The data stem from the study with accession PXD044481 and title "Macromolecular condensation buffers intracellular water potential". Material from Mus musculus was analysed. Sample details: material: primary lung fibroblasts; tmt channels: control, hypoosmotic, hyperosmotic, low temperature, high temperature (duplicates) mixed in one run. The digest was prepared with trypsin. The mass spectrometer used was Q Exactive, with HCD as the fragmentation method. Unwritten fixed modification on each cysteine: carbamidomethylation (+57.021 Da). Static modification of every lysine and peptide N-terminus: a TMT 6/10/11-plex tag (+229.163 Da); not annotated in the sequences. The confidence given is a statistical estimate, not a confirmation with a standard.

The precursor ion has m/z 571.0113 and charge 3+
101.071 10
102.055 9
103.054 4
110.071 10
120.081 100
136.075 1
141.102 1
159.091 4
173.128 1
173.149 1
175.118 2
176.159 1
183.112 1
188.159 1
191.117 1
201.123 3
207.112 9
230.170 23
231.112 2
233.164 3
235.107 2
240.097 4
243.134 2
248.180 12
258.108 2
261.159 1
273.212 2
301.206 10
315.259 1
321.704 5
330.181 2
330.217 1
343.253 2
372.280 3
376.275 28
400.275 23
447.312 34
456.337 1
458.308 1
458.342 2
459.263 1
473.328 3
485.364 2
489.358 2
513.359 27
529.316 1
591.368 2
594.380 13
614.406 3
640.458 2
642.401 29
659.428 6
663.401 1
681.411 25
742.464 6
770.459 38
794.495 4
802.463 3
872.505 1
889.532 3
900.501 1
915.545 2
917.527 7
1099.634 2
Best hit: AVLEQFLSFAK, confident, 99%
Formula: C76[13C]8H133N15[15N]2O20; Theoretical neutral mass: 1710.0122 Da; Intensity explained: 85%; Bonds covered: 10 of 10; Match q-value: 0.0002; Protein match: Neurobeachin (Nbea, Q9EPN1); Organism: Mus musculus; Observed mass: 1710.012 Da; Order not fixed by the main ion series: none
Peak labels: y1 +K 376.275, y2 +A 447.312, y3 +F 594.380, y4 +S 681.411, y5 +L 794.495, b1 +A 301.206, b2 +V 400.275, b3 +L 513.359, b4 +E 642.401, b5 +Q 770.459, b6 +F 917.527, y4-H2O 663.401, b6-NH3 900.501, b8-H2O 1099.634, a1 273.212, a2 372.280, a3 485.364, a4 614.406, a5 742.464, a6 889.532, LS-CO internal 173.128, LS-H2O internal 183.112, LS internal 201.123, SF-CO internal 207.112, FL-CO internal 233.164, SF internal 235.107, EQ-H2O internal 240.097, LE internal 243.134, EQ internal 258.108, FL internal 261.159, immonium Q 101.071, immonium E 102.055, immonium F 120.081, intact tag 230.170